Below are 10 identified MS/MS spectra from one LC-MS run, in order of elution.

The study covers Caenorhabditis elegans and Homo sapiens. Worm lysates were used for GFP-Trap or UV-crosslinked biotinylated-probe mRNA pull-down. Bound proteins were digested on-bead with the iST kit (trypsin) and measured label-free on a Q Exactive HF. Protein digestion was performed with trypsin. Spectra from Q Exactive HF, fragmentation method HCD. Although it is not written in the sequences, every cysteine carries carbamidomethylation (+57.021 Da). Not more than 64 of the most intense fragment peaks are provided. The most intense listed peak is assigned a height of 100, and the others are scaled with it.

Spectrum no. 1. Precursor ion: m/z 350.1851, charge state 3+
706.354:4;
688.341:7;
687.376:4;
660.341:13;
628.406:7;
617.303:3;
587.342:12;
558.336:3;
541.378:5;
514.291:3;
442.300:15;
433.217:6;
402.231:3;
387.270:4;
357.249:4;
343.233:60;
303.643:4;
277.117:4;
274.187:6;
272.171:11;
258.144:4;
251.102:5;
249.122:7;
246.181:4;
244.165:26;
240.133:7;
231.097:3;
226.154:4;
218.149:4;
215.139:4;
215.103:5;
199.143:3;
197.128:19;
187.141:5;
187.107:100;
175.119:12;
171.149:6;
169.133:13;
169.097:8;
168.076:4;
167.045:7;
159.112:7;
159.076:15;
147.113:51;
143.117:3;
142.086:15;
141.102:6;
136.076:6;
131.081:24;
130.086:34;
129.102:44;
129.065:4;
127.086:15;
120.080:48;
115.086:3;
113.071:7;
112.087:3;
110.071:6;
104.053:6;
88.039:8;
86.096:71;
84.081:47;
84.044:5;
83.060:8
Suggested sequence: DVFERPSAK
Confidence in the match: 0.99
Species: Homo sapiens; Neutral mass: 1047.533 Da
What each peak is: a2 (187.11); y1 (147.11); imm. F (120.08); imm. K-NH3 (84.08); y1-H2O (129.10); y1-NH3 (130.09); a1 (88.04); int FER (433.22); b2 (215.10); imm. E-H2O (84.04); y6 (687.38); y2 (218.15); y4 (402.23); y5 (558.34); imm. R-NH3 (112.09)

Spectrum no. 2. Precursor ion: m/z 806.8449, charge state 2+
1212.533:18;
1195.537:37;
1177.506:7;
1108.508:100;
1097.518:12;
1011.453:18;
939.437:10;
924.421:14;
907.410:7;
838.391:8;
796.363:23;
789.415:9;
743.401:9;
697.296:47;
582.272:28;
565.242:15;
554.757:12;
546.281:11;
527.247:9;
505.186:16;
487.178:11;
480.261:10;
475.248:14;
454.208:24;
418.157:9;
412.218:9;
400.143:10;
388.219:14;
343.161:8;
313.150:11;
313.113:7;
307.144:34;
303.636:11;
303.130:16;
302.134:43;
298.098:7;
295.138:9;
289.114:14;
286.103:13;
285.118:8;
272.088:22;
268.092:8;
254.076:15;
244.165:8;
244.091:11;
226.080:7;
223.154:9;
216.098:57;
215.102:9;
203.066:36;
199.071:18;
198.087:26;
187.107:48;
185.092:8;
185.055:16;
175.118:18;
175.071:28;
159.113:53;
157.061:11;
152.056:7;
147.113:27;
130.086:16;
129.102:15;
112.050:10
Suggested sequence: DSSQSPSQVDQFCK
Confidence in the match: 0.99
Species: Homo sapiens; Neutral mass: 1611.675 Da
What each peak is: y9 (1108.51); int SQ (216.10); int VD-CO (187.11); y5 (697.30); y10 (1195.54); b2 (203.07); y2 (307.14); a2 (175.07); y4 (582.27); y1 (147.11); int SQ-H2O (198.09); y3 (454.21); y6 (796.36); b3-H2O (272.09); y8 (1011.45); b2-H2O (185.06); b5 (505.19); int SSQ (303.13); y1-NH3 (130.09); y1-H2O (129.10); y4-NH3 (565.24); y7 (924.42); y9++ (554.76); int QSP (313.15); int DQ (244.09); b5-H2O (487.18); b4-H2O (400.14); int PSQV (412.22); int PSQVD (527.25); int VD (215.10); b4 (418.16); int QSP-H2O (295.14); int SSQ-H2O (285.12); int SP (185.09); int QVD (343.16)

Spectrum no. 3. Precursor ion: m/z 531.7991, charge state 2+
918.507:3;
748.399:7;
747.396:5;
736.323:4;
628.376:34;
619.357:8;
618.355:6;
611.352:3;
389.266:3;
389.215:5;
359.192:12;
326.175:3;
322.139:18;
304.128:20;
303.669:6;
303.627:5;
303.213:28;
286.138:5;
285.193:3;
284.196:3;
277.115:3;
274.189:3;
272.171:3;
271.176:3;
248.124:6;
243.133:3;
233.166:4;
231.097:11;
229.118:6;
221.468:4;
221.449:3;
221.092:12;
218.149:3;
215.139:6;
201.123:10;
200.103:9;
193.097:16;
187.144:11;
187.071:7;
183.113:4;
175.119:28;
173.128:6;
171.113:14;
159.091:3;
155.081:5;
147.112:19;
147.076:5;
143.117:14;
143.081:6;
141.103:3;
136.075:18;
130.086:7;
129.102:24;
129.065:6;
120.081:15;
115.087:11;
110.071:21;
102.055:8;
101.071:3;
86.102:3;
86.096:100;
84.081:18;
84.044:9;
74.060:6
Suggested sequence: GYTIPLDKR
Confidence in the match: 0.98
Species: Homo sapiens; Neutral mass: 1061.584 Da
What each peak is: imm. L/I (86.10); y5 (628.38); y2 (303.21); y1 (175.12); b3-H2O (304.13); b3 (322.14); imm. Y (136.08); imm. K-NH3 (84.08); a2 (193.10); b2 (221.09); int TI-CO (187.14); int LD-CO (201.12); int LD (229.12); imm. T (74.06); int TI (215.14); y5-NH3 (611.35)

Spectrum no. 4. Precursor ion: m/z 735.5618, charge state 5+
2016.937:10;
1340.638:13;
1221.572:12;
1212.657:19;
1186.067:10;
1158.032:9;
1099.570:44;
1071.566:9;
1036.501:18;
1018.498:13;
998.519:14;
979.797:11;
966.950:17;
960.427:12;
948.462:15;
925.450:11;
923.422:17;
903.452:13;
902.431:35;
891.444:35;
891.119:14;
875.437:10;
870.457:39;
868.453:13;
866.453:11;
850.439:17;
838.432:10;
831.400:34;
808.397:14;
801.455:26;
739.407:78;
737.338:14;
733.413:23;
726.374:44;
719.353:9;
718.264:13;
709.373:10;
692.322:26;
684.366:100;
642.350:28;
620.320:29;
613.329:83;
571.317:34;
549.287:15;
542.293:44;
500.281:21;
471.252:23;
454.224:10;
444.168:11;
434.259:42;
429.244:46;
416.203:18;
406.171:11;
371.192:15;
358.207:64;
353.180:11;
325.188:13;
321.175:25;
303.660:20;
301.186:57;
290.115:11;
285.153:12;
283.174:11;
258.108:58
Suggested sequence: KAEAAAAAM[+15.9949]ATPARPGEAEDAAERPLQDEPAAAAGPGK
Confidence in the match: 0.90
Species: Homo sapiens; Neutral mass: 3672.773 Da
What each peak is: b8 (684.37); b7 (613.33); y9 (739.41); y4 (358.21); int GEA (258.11); y3 (301.19); y5 (429.24); b6 (542.29); b10 (902.43); y7 (571.32); b9 (831.40); y8 (642.35); b5 (471.25); y6 (500.28); b9++ (416.20); y10-H2O (850.44); y29+++ (948.46); y10 (868.45); int AAAA (285.15); int AAM[+15.9949] (290.12); y3-H2O (283.17); b10-CH4SO (838.43); b5-NH3 (454.22)

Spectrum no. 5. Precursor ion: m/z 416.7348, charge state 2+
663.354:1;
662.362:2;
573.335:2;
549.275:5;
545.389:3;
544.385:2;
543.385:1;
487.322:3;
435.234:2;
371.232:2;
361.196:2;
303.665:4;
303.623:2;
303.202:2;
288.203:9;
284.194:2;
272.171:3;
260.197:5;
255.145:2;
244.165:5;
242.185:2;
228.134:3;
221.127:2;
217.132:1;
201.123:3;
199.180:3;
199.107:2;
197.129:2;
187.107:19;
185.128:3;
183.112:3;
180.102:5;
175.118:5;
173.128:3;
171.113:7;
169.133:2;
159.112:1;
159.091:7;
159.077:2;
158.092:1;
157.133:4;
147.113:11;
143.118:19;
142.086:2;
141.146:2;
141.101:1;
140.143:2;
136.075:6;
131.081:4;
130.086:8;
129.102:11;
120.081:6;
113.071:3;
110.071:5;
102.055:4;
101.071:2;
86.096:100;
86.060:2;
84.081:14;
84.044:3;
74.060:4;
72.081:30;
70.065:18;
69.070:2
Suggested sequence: GLLNYPR
Confidence in the match: 0.95
Species: Homo sapiens; Neutral mass: 831.455 Da
What each peak is: imm. L/I (86.10); a2 (143.12); imm. P (70.07); b2 (171.11); imm. Y (136.08); y1 (175.12); y4 (549.28); y2 (272.17); int LN (228.13); y5 (662.36); y2-NH3 (255.15); y3 (435.23); b3 (284.19); y1-NH3 (158.09)

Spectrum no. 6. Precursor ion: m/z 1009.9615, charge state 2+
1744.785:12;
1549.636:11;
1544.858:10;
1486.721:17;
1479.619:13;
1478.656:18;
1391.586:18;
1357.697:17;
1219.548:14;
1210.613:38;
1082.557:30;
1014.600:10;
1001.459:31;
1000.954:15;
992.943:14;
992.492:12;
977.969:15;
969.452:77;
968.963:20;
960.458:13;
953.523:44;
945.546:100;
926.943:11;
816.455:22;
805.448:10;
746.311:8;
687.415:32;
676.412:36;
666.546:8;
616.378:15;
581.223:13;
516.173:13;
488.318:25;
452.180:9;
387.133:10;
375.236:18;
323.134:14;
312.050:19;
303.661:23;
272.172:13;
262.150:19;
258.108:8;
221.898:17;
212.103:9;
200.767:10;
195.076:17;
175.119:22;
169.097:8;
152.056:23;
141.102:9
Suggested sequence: QM[+15.9949]QEEFQEHEAQLLSR
Confidence in the match: 0.99
Species: Homo sapiens; Neutral mass: 2017.908 Da
What each peak is: y8 (953.52); y10 (1210.61); y6 (687.42); precursor-NH3++ (1001.46); y9 (1082.56); y4 (488.32); y7 (816.46); y1 (175.12); y2 (262.15); y3 (375.24); y11 (1357.70); y12 (1486.72); precursor-H2O++ (1000.95); precursor-CH4SO++ (977.97); y5 (616.38); b4-NH3 (516.17); b3-NH3 (387.13); b2-CH4SO (212.10)

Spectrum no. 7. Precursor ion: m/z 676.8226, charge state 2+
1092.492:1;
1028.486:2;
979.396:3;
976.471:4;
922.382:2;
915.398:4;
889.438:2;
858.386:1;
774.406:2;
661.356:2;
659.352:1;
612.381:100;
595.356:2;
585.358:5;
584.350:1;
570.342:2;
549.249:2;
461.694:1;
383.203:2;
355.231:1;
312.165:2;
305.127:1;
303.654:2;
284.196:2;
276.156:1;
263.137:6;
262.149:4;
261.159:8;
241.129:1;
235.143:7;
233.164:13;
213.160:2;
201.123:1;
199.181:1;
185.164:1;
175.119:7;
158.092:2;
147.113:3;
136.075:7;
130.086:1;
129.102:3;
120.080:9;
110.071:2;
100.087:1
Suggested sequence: FLLGPM[+15.9949]EGSEEK
Confidence in the match: 0.99
Species: Homo sapiens; Neutral mass: 1351.631 Da
What each peak is: a2 (233.16); imm. F (120.08); b2 (261.16); y9-CH4SO (915.40); y9 (979.40); y1-H2O (129.10); y1 (147.11); y10-CH4SO (1028.49); y8 (922.38); y5 (549.25); y2 (276.16); y10 (1092.49); y8-CH4SO (858.39); y8++ (461.69); y1-NH3 (130.09)

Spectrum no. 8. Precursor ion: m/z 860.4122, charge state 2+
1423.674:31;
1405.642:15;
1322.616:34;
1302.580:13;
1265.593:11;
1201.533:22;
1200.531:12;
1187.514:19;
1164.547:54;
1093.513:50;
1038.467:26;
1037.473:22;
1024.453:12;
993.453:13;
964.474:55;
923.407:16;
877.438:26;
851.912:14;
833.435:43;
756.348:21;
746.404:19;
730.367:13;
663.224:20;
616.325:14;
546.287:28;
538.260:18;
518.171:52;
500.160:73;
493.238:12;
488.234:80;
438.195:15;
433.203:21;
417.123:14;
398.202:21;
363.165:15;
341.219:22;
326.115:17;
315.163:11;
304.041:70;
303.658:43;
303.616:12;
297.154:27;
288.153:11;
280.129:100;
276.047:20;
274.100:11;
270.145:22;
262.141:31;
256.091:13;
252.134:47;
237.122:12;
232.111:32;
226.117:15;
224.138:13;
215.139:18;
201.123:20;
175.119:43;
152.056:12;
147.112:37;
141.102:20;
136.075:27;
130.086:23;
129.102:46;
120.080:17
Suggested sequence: KPENSAESNTEETKR
Confidence in the match: 0.90
Species: Homo sapiens; Neutral mass: 1718.810 Da
What each peak is: y8 (964.47); y10 (1164.55); y9 (1093.51); y1 (175.12); y7 (877.44); b7 (756.35); b11 (1187.51); b5-H2O (538.26)

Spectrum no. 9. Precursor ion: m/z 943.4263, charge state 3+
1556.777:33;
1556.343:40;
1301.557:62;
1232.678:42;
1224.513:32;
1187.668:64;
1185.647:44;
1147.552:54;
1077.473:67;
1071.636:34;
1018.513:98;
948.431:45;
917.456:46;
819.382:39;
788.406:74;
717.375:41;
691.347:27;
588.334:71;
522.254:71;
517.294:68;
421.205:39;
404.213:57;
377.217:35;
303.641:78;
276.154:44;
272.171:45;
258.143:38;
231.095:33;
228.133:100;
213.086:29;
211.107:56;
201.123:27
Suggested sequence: VQPPPETPAEEEM[+15.9949]ETETEAEALQEK
Confidence in the match: 0.90
Species: Homo sapiens; Neutral mass: 2827.257 Da
What each peak is: b2 (228.13); y9 (1018.51); y7 (788.41); y5 (588.33); int PPPET (522.25); y4 (517.29); y3 (404.21); b2-NH3 (211.11); y10 (1147.55); b9 (917.46); y2 (276.15); y6 (717.38); int PPPE (421.21); y2-H2O (258.14); int ET (231.10); int ET-H2O (213.09)

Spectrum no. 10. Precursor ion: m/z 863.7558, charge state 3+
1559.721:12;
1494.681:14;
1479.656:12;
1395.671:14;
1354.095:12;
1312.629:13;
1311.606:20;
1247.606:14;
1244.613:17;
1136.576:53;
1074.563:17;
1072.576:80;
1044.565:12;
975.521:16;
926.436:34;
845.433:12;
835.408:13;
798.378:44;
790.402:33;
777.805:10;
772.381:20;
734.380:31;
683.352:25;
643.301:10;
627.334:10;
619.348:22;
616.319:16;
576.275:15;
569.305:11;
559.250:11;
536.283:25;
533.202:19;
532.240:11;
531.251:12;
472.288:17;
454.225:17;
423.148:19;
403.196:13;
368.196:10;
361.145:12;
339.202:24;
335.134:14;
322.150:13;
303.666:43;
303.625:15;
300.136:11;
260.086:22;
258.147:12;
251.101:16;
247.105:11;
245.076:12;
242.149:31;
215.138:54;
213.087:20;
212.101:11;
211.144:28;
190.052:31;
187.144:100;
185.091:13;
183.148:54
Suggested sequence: TILQGNYIQYSGDPLQDFTLM[+15.9949]R
Confidence in the match: 0.99
Species: Homo sapiens; Neutral mass: 2588.246 Da
What each peak is: a2 (187.14); y9-CH4SO (1072.58); b2 (215.14); y9 (1136.58); y6 (798.38); y7 (926.44); b7 (790.40); y6-CH4SO (734.38); y5 (683.35); y4 (536.28); int PLQ (339.20); int SGD (260.09); int YSGD (423.15); y21++ (1244.61); int DPLQ (454.23); y4-CH4SO (472.29); y8-CH4SO (975.52); y12 (1395.67); int GNY (335.13); y2 (322.15); b6 (627.33)